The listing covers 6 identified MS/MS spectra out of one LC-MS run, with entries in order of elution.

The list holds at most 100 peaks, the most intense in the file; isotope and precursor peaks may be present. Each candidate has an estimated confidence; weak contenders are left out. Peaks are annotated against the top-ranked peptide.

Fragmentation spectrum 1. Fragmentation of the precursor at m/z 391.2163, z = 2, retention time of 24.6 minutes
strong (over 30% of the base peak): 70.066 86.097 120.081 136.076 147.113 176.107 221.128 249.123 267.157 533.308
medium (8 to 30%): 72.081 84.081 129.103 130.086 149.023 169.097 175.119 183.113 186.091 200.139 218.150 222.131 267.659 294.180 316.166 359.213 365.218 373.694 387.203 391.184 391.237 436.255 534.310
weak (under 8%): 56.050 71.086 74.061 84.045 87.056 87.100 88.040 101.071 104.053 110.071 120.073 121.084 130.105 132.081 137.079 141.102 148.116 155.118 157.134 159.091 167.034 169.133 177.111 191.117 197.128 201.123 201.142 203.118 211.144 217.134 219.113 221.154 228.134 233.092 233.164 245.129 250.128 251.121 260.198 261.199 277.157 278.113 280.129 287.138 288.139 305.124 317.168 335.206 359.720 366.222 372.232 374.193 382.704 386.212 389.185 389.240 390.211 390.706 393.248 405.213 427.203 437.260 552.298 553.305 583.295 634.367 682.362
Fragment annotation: 147.11: y_1 +K | 218.15: y_2 +A | 365.22: y_3 +F | 436.26: y_4 +A | 533.31: y_5 +P | 267.16: y_5(2+) | 249.12: b_2 +FT | 129.10: y_1-H2O | 130.09: y_1-NH3 | 200.14: y_2-H2O | 201.12: y_2-NH3 | 221.13: a_2 | 382.70: precursor-NH3(2+) | 141.10: internal PA-CO | 169.10: internal PA | 191.12: internal AF-CO | 219.11: internal AF | 316.17: internal PAF | 387.20: internal PAFA | 70.07: imm P | 74.06: imm T | 84.08: imm K-NH3 | 120.08: imm F | 121.08: imm F M+1 | 130.11: y_1-H2O M+1 | 148.12: y_1 M+1 | 201.14: y_2-H2O M+1 | 222.13: a_2 M+1 | 250.13: b_2 M+1 | 267.66: y_5(2+) M+1 | 317.17: internal PAF M+1 | 366.22: y_3 M+1 | 437.26: y_4 M+1 | 534.31: y_5 M+1
Match: FTPAFAK (confidence 0.99)
Mass error: +1.3 ppm; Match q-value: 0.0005

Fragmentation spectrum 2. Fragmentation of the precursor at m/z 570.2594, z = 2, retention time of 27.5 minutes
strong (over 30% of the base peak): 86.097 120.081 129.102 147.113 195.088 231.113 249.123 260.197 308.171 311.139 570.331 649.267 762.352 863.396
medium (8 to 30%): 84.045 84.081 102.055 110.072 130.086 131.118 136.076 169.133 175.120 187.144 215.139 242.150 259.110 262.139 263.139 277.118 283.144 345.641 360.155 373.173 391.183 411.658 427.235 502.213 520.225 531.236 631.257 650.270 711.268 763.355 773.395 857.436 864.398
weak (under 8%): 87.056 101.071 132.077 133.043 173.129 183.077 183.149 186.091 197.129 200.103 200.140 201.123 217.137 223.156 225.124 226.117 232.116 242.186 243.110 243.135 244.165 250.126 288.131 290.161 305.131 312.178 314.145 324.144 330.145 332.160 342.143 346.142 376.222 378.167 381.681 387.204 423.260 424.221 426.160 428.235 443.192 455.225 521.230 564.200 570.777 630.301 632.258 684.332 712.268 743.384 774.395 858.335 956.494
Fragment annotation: 147.11: y_1 +K | 262.14: y_2 +D | 391.18: y_3 +E | 520.23: y_4 +E | 649.27: y_5 +E | 762.35: y_6 +L | 381.68: y_6(2+) | 863.40: y_7 +T | 277.12: b_2 +EF | 378.17: b_3 +T | 129.10: y_1-H2O | 130.09: y_1-NH3 | 373.17: y_3-H2O | 502.21: y_4-H2O | 631.26: y_5-H2O | 259.11: b_2-H2O | 360.16: b_3-H2O | 102.06: a_1 | 249.12: a_2 | 187.14: internal TL-CO | 197.13: internal TL-H2O | 215.14: internal TL | 225.12: internal LE-H2O | 243.14: internal LE | 84.05: imm E-H2O | 84.08: imm K-NH3 | 86.10: imm L/I | 120.08: imm F | 250.13: a_2 M+1 | 521.23: y_4 M+1 | 632.26: y_5-H2O M+1 | 650.27: y_5 M+1 | 763.36: y_6 M+1 | 864.40: y_7 M+1
Match: EFTLEEEDK (confidence 0.99)
Mass error: +1.1 ppm; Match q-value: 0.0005

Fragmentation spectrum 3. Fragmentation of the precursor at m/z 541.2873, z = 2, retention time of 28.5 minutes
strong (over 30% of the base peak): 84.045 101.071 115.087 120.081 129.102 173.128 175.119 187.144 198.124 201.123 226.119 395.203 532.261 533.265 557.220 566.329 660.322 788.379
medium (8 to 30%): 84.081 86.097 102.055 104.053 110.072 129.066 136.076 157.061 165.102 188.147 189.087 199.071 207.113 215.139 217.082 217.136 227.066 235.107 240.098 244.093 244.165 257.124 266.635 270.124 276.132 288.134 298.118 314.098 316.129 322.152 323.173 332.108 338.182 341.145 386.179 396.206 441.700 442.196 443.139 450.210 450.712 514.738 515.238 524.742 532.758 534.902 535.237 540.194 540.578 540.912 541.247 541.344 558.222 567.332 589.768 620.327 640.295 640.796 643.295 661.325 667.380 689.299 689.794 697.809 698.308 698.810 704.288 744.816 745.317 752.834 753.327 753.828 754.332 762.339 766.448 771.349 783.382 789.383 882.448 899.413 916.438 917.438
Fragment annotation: 244.17: y_2 +PK | 566.33: y_5 +PPQ | 667.38: y_6 +T | 766.45: y_7 +V | 316.13: b_2 +EW | 129.10: y_1-H2O | 298.12: b_2-H2O | 102.06: a_1 | 288.13: a_2 | 84.05: imm E-H2O | 84.08: imm K-NH3 | 101.07: imm Q | 567.33: y_5 M+1
Match: EWVTPPQPK (confidence 0.90)
Mass error: -0.3 ppm; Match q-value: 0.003

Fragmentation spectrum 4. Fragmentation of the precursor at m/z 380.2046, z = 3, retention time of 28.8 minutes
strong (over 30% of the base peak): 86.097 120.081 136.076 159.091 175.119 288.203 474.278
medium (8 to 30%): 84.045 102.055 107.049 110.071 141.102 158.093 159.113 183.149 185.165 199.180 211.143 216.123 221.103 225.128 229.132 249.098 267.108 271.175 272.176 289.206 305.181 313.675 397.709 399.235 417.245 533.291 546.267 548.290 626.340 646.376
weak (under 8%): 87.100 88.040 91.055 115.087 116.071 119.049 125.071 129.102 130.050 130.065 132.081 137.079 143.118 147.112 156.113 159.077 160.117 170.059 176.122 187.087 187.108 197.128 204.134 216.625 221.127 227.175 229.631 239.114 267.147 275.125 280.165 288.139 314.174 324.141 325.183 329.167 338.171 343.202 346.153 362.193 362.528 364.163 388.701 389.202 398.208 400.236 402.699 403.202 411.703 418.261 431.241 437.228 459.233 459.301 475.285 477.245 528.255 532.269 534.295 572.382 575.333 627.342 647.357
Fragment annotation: 175.12: y_1 +R | 288.20: y_2 +I | 474.28: y_3 +W | 575.33: y_4 +T | 267.11: b_2 +EH | 364.16: b_3 +P | 477.25: b_4 +L | 158.09: y_1-NH3 | 271.18: y_2-NH3 | 229.13: y_3-NH3(2+) | 249.10: b_2-H2O | 346.15: b_3-H2O | 459.23: b_4-H2O | 546.27: b_5-H2O | 102.06: a_1 | 239.11: a_2 | 183.15: internal PL-CO | 211.14: internal PL | 84.05: imm E-H2O | 86.10: imm L/I | 110.07: imm H | 159.09: imm W | 87.10: imm L/I M+1 | 176.12: y_1 M+1 | 229.63: y_3-NH3(2+) M+1 | 289.21: y_2 M+1 | 475.29: y_3 M+1
Match: EHPLSTWIR (confidence 0.99)
Mass error: -1.0 ppm; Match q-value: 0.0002

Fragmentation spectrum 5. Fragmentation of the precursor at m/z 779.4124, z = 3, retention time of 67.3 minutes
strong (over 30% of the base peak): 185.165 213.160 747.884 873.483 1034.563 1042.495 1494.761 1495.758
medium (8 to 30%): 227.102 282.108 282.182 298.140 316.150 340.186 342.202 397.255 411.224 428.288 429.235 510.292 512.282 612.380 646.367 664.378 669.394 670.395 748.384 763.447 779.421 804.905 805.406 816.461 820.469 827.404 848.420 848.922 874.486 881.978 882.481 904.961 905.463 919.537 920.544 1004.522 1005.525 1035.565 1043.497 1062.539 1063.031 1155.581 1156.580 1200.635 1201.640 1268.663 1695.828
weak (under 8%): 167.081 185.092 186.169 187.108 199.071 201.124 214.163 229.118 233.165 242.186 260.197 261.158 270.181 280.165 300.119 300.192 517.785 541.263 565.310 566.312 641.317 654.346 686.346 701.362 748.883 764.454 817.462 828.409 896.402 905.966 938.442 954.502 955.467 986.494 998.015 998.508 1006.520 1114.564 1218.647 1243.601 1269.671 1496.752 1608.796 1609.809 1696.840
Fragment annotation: 260.20: y_2 +IK | 397.26: y_3 +H | 512.28: y_4 +D | 827.40: y_6 +WE | 955.47: y_7 +Q | 1042.50: y_8 +S | 1155.58: y_9 +L | 1268.66: y_10 +L | 1494.76: y_12 +PE | 747.88: y_12(2+) | 1608.80: y_13 +N | 804.91: y_13(2+) | 1695.83: y_14 +S | 848.42: y_14(2+) | 904.96: y_15(2+) +L | 954.50: y_16(2+) +V | 998.02: y_17(2+) +S | 1062.54: y_18(2+) +E | 213.16: b_2 +IV | 342.20: b_3 +E | 429.24: b_4 +S | 242.19: y_2-H2O | 938.44: y_7-NH3 | 411.22: b_4-H2O | 510.29: b_5-H2O | 185.17: a_2 | 187.11: internal SV | 201.12: internal LS | 227.10: internal PE | 229.12: internal VE | 282.18: internal SVL-H2O | 298.14: internal VES-H2O | 300.19: internal SVL | 316.15: internal VES | 340.19: internal PEL | 186.17: a_2 M+1 | 214.16: b_2 M+1 | 748.38: y_12(2+) M+1 | 748.88: y_12(2+) M+2 | 805.41: y_13(2+) M+1 | 828.41: y_6 M+1 | 848.92: y_14(2+) M+1 | 905.46: y_15(2+) M+1 | 905.97: y_15(2+) M+2 | 998.51: y_17(2+) M+1 | 1043.50: y_8 M+1 | 1156.58: y_9 M+1 | 1269.67: y_10 M+1 | 1495.76: y_12 M+1 | 1496.75: y_12 M+2 | 1609.81: y_13 M+1 | 1696.84: y_14 M+1
Match: IVESVLSNPELLSQWEDHIK (confidence 0.99)
Mass error: +4.0 ppm; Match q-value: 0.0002

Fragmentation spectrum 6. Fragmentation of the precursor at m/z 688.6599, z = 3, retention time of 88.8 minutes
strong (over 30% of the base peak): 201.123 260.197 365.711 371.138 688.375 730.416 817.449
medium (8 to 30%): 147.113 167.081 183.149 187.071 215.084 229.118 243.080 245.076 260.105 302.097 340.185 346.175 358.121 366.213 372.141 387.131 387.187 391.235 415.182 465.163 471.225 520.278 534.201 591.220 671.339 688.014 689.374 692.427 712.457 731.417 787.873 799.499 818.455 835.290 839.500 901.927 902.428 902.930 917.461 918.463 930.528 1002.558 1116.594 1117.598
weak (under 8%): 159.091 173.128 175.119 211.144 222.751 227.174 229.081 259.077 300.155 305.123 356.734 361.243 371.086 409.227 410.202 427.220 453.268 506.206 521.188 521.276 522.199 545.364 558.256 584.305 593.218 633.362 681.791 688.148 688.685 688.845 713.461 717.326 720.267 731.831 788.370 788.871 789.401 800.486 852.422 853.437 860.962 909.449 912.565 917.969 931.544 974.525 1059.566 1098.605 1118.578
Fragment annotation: 147.11: y_1 +K | 260.20: y_2 +L | 391.24: y_3 +M | 520.28: y_4 +E | 633.36: y_5 +I | 730.42: y_6 +P | 365.71: y_6(2+) | 817.45: y_7 +S | 409.23: y_7(2+) | 930.53: y_8 +L | 1059.57: y_9 +E | 1116.59: y_10 +G | 243.08: b_2 +(-17.03)-QM | 371.14: b_3 +Q | 534.20: b_4 +Y | 591.22: b_5 +G | 720.27: b_6 +E | 835.29: b_7 +D | 215.08: a_2 | 506.21: a_4 | 173.13: internal LS-CO | 183.15: internal PI-CO | 187.07: internal GE | 201.12: internal LS | 211.14: internal PI | 229.12: internal DL | 245.08: internal ED | 260.11: internal MQ | 300.16: internal LGE | 302.10: internal GED | 340.19: internal PIE | 387.19: internal GELS | 415.18: internal GEDL | 427.22: internal ELSP | 465.16: internal YGED | 471.23: internal PIEM | 584.31: internal PIEML | 366.21: y_6(2+) M+1 | 372.14: b_3 M+1 | 521.28: y_4 M+1 | 731.42: y_6 M+1 | 818.46: y_7 M+1 | 1117.60: y_10 M+1
Match: (-17.03)-QMQYGEDLGELSPIEMLK (confidence 0.99)
Mass error: -0.6 ppm; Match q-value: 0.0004

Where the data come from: Material from Psylliodes chrysocephalus was analysed. The sample: material: whole body, adult females (pool of 4). Protease for the digest: trypsin. Fragmentation was carried out by HCD, with Q Exactive as the instrument.